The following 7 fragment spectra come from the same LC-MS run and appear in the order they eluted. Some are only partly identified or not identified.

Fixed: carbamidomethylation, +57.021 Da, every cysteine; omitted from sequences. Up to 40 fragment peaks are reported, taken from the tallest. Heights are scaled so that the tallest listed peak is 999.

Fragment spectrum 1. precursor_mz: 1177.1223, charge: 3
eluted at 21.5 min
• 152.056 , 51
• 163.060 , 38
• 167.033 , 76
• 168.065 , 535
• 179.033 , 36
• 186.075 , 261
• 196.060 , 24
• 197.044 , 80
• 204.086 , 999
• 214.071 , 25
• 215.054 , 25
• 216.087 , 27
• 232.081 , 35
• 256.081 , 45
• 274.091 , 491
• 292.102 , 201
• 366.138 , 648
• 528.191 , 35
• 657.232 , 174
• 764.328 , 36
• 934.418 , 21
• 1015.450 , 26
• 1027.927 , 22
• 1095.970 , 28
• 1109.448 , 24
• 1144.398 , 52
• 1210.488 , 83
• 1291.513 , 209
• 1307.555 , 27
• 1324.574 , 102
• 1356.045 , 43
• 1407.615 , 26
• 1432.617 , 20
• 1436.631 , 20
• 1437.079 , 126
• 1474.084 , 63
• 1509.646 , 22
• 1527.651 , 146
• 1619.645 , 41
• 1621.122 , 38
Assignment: none found

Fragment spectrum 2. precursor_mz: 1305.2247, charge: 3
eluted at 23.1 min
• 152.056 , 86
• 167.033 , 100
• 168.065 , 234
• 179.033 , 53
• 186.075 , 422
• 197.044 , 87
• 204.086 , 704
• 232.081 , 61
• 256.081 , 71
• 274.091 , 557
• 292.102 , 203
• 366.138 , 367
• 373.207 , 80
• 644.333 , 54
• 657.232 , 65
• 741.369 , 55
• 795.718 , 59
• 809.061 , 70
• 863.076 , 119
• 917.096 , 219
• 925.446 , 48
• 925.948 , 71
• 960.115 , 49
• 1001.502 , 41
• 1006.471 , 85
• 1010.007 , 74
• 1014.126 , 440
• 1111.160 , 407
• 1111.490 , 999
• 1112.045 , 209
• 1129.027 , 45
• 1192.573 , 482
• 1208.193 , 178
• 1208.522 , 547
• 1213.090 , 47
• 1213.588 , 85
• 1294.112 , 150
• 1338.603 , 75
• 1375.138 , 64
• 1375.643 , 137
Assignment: none found

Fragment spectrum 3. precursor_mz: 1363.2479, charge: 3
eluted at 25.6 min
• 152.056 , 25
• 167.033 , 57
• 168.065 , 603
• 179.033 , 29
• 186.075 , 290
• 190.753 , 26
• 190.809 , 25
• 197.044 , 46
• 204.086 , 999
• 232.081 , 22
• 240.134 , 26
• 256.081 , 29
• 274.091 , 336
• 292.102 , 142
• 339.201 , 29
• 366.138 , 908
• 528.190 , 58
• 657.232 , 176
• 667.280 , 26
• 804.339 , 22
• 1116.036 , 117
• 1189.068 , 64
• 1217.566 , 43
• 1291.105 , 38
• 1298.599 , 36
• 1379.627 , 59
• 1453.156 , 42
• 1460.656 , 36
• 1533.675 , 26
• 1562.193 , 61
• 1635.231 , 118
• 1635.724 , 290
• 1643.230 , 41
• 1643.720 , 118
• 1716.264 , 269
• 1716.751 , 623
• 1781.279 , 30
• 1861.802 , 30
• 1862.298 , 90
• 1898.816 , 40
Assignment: no reliable match

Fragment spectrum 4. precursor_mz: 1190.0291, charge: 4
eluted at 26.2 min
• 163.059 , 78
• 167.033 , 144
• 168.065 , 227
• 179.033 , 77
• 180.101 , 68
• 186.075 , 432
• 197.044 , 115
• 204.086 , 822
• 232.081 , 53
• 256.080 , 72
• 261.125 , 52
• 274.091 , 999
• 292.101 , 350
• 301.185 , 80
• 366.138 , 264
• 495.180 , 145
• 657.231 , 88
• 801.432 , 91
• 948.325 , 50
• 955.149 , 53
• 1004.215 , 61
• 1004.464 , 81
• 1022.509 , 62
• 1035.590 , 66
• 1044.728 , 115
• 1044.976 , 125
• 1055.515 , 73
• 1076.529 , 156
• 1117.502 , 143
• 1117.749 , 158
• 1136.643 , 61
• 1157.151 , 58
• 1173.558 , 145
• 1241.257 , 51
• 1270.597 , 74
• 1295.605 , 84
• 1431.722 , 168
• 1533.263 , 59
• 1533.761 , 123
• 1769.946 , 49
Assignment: unassigned

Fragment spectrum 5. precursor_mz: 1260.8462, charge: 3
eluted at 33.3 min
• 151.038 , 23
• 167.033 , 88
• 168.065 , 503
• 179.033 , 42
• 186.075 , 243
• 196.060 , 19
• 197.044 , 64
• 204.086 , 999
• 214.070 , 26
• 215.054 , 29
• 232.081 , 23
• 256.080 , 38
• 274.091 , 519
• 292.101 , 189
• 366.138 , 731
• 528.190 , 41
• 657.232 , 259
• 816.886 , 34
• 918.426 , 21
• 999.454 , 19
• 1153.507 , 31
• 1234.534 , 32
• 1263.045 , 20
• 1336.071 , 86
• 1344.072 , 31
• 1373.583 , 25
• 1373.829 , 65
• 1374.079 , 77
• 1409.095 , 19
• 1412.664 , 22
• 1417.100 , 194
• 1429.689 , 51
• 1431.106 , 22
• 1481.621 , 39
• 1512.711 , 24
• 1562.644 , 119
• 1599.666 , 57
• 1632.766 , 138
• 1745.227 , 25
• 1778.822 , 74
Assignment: none found

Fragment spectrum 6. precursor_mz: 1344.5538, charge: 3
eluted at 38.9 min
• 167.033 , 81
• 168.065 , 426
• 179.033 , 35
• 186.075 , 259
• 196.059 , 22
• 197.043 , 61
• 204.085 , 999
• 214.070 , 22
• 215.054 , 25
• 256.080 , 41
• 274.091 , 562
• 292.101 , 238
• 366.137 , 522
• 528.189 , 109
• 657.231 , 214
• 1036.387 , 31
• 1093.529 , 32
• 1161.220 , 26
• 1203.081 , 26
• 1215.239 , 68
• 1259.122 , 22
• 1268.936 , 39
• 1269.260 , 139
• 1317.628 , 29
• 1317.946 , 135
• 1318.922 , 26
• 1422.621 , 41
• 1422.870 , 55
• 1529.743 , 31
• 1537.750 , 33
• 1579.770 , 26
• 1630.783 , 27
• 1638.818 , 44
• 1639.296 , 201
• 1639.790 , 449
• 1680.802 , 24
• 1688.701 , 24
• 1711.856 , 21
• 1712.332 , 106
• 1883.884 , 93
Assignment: unassigned

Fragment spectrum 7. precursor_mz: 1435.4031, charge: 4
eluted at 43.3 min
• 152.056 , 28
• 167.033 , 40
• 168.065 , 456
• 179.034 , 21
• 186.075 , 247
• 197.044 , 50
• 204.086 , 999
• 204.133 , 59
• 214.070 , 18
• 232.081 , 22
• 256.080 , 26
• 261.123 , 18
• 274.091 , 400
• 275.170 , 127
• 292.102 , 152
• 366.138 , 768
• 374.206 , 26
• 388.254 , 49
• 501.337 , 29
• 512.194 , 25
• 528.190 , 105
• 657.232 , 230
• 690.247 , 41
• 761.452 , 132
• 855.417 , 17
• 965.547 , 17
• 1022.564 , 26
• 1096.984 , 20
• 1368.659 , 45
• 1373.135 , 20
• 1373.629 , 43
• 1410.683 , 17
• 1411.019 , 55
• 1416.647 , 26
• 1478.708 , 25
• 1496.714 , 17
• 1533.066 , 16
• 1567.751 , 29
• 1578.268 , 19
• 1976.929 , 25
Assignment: unidentified

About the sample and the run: enzyme=trypsin. The spectra were recorded with HCD fragmentation.